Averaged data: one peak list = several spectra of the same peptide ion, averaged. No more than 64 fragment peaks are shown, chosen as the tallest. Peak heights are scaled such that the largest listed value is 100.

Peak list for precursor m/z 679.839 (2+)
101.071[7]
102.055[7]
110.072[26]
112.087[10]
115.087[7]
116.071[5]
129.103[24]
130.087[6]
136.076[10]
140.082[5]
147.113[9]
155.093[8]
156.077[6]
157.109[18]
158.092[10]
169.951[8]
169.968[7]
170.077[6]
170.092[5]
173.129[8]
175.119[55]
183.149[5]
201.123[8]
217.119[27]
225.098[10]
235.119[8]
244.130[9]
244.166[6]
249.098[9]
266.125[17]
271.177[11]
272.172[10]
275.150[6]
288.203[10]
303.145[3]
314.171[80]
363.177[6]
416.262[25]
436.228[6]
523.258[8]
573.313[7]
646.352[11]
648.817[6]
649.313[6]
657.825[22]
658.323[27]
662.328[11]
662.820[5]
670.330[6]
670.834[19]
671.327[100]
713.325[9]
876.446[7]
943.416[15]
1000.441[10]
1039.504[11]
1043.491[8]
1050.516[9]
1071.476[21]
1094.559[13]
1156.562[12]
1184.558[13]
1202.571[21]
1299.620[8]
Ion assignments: 175.119 -> y1 +R, 288.203 -> y2 +L, 416.262 -> y4 +GA, 646.352 -> y6 +TE, 876.446 -> y8 +TE, 1039.504 -> y9 +Y, 1202.571 -> y10 +Y, 713.325 -> b5, 943.416 -> b7 +TE, 1000.441 -> b8 +G, 1071.476 -> b9 +A, 1184.558 -> b10 +L, 157.109 -> y1-H2O, 158.092 -> y1-NH3, 271.177 -> y2-NH3, 303.145 -> b2-NH3, 1043.491 -> a9, 1156.562 -> a10, 670.834 -> precursor-H2O^2+, 671.327 -> precursor-NH3^2+, 102.055 -> imm E, 112.087 -> imm R-NH3, 136.076 -> imm Y
ID: RYYTETEGALR
Chance of being right: 99%
Modifications: none | Cleavages seen: 8 of 10 | Source protein: Uncharacterized protein YiiQ (yiiQ, P32160) | Taxon: Escherichia coli | Order taken from the database: T4-E5, T6-E7

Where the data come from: The sample comes from Escherichia coli. Frag. method: HCD.